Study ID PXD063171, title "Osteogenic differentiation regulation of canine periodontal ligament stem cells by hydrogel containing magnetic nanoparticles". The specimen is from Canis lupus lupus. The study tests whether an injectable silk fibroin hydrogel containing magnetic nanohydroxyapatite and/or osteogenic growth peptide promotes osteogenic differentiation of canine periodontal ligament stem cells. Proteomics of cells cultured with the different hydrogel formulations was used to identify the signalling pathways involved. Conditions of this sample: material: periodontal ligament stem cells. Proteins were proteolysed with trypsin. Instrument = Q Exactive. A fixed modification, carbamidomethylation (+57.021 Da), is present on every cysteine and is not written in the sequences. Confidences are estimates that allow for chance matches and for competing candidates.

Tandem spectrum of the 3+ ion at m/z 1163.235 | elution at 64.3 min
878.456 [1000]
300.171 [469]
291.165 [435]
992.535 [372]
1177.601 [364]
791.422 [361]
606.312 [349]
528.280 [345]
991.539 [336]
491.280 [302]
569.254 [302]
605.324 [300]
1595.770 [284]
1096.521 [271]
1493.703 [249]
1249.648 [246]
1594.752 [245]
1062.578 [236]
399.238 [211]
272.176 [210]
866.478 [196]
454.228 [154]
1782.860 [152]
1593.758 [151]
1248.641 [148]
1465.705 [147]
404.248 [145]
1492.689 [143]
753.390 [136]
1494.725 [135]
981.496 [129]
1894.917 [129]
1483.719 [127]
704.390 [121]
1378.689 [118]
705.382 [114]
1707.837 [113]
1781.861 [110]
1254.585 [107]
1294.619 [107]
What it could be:
1. WLVEPQIDDPTSTLGELTDEADAISSVNSLGSK: firm, 99%
Chemical formula: C150H239N37O58
Calculated mass: 3486.6890 Da
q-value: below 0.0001
Observed mass: 3486.683 Da
Annotation: 291.165 -> y(3), 404.248 -> y(4), 491.280 -> y(5), 605.324 -> y(6), 704.390 -> y(7), 791.422 -> y(8), 878.456 -> y(9), 991.539 -> y(10), 1062.578 -> y(11), 1177.601 -> y(12), 1248.641 -> y(13), 1492.689 -> y(15), 1593.758 -> y(16), 1594.752 -> y(31)++, 300.171 -> b(2), 399.238 -> b(3), 528.280 -> b(4), 753.390 -> b(6), 866.478 -> b(7), 981.496 -> b(8), 1096.521 -> b(9), 1294.619 -> b(11), 1595.770 -> b(14), 1781.861 -> b(16), 1894.917 -> b(17), 272.176 -> a(2), 454.228 -> internal VEPQ, 569.254 -> internal PQIDD, 992.535 -> y(10) iso1, 1493.703 -> y(15) iso1, 1782.860 -> b(16) iso1